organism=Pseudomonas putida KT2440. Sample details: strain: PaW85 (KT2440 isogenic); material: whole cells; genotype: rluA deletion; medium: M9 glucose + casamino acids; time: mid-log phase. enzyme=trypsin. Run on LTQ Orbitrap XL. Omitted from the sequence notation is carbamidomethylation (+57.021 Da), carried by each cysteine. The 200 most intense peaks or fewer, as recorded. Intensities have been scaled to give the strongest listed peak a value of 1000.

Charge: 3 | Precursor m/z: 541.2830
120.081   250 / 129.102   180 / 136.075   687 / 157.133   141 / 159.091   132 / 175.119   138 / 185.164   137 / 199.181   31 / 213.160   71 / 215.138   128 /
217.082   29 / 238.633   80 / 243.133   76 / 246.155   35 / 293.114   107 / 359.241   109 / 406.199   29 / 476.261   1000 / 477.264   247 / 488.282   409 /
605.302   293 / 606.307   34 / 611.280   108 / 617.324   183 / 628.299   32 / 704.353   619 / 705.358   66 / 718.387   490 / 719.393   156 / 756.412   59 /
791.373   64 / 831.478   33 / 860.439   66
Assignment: QNLSQGYILEPFGR
Reliability: 90%
Runners-up: none found
Molecular formula: C73H112N20O22; Matched intensity: 61%; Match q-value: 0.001; Taxon: Pseudomonas putida; Observed mass: 1620.827 Da
Identified fragments:
175.119 y1
476.261 y4
238.633 y4^2
605.302 y5
718.387 y6
831.478 y7
628.299 b6
791.373 b7
611.280 b6-NH3
215.138 int. LE-CO
243.133 int. LE
120.081 imm F
136.075 imm Y
477.264 y4 isotope
606.307 y5 isotope
719.393 y6 isotope